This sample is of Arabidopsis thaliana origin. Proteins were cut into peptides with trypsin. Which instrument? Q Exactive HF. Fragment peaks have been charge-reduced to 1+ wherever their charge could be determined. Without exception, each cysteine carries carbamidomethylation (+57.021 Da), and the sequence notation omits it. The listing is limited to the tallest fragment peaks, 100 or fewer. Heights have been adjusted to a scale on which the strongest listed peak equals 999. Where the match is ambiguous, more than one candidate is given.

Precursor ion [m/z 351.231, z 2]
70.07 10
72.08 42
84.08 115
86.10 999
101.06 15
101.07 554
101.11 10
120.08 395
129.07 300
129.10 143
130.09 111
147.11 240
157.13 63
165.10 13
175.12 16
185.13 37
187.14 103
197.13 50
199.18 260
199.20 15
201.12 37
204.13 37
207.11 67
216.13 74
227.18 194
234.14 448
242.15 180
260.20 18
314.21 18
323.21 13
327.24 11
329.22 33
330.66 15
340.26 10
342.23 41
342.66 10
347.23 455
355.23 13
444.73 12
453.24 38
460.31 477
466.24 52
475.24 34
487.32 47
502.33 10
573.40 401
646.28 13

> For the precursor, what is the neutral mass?
(m/z − 1.00728) × 2 = 700.447 Da.

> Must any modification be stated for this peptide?
No, there is none to report.

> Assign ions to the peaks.
y1 +K (147.11), y2 +S (234.14), y3 +L (347.23), y4 +L (460.31), y5 +L (573.40), b2 +GA (129.07), b3 +L (242.15), b4 +L (355.23), y1-H2O (129.10), y1-NH3 (130.09), y2-H2O (216.13), y3-H2O (329.22), y6-NH3^2+ (314.21), a2 (101.07), a4 (327.24), parent-H2O^2+ (342.23), internal-AL-CO (157.13), internal-AL (185.13), internal-LL-CO (199.18), internal-LS (201.12), internal-LL (227.18), internal-LLL (340.26), imm K-NH3 (84.08), imm L/I (86.10), imm K (101.11)

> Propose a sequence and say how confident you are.
1) GALLLSK (prob. 98%)

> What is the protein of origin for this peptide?
Probable phosphoinositide phosphatase SAC9 (SAC9, Q7XZU0), residues 1126 to 1132; number of other genes with the same peptide: 4.

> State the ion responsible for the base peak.
m/z 86.10 is identified as imm L/I, representing the immonium ion of leucine or isoleucine.